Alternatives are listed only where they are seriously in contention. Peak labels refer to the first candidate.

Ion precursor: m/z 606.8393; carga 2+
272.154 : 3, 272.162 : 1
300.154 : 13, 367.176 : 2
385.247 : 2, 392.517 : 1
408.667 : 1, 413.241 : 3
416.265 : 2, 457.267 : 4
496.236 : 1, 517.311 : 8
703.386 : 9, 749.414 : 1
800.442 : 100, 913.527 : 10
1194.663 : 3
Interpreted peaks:
416.265	y3
517.311	y4
703.386	y5
800.442	y6
913.527	y7
457.267	y7(2+)
300.154	b3
413.241	b4
272.162	a3
385.247	a4
Top candidate: EGILPWTLQR, 99%
Molecular formula: C56H89N15O15 | Calculated mass: 1211.6663 Da | Precursor mass error: -1.8 ppm | Intensity explained: 93% | Bonds covered: 5 of 9 | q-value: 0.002 | Protein's organism: Caulobacter vibrioides

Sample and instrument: Material from Caulobacter vibrioides NA1000 was analysed. Experimental condition: strain: NA1000; medium: PYE. Protease for the digest: trypsin. The instrument used was timsTOF Pro.